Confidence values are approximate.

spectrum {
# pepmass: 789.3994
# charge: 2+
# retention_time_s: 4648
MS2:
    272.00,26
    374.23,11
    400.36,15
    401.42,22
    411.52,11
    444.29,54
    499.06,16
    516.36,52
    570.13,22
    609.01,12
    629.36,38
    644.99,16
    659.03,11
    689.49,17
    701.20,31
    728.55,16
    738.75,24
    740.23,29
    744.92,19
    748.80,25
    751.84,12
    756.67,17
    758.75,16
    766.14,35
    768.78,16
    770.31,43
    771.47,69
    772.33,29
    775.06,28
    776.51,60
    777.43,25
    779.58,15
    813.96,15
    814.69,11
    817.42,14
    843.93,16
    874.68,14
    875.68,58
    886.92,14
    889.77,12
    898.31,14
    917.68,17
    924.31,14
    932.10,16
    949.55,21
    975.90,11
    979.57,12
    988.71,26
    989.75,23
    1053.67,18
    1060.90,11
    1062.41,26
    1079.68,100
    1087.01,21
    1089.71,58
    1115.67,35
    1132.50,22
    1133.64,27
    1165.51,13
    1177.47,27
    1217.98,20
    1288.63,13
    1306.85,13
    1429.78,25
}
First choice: DREDLVPYTGEKR
Est. probability: 99%
Mods: none; Chemical formula: C67H108N20O24; Explained intensity: 22%; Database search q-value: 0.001; Protein match: Tropomodulin-1 (TMOD1, P28289); Organism: Homo sapiens; Precursor neutral mass: 1576.784 Da; Residues the ladder does not order: D1-R2, P7-Y8, G10-R13
Fragment assignments:
m/z 949.55: y8+
m/z 1062.41: y9+ +L
m/z 1177.47: y10+ +D
m/z 1306.85: y11+ +E
m/z 272.00: b2+ +DR
m/z 401.42: b3+ +E
m/z 516.36: b4+ +D
m/z 629.36: b5+ +L
m/z 728.55: b6+ +V
m/z 988.71: b8+ +PY
m/z 1089.71: b9+ +T
m/z 1288.63: y11-H2O+

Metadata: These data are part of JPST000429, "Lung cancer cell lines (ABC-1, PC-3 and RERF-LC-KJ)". Sample: Homo sapiens. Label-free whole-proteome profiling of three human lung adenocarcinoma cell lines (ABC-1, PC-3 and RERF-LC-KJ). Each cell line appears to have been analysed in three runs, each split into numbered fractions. Conditions of this sample: strain: PC-3; material: cells; health: lung adenocarcinoma. Proteolytic enzyme: trypsin. Fragmentation: CID; instrument: LTQ Orbitrap. MS2 resolution: low (0.5 m/z tolerance).